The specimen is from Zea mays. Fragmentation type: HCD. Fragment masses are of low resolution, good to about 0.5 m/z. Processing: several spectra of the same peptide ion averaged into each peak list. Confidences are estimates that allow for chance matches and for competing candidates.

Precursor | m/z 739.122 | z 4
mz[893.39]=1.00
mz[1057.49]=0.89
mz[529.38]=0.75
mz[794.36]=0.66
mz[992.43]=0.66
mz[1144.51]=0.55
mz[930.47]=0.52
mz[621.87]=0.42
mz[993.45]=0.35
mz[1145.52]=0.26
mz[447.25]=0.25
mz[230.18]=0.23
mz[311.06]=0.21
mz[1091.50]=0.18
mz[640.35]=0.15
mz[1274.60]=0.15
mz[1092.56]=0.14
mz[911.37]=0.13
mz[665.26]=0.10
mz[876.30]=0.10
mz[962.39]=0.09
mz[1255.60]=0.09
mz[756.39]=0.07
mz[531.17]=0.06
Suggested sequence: IHTPTDEVVVPYDTLESPPEGTEATKK (probable)
Elemental formula: C130H205N31O47
Share of listed intensity explained: 80%
Cleavages seen: 8 of 26
Order not shown by the fragments: I1-D6, P11-E16, P18-E23, A24-K27
Fragment ions: 447.25 [y4] | 529.38 [y10++] | 621.87 [y17+++] | 665.26 [b6] | 794.36 [b7] | 876.30 [b8-NH3] | 893.39 [b8] | 992.43 [b9] | 993.45 [b9 13C] | 1057.49 [y10] | 1091.50 [b10] | 1092.56 [b10 13C] | 1144.51 [y11] | 1145.52 [y11 13C] | 1255.60 [y12-H2O]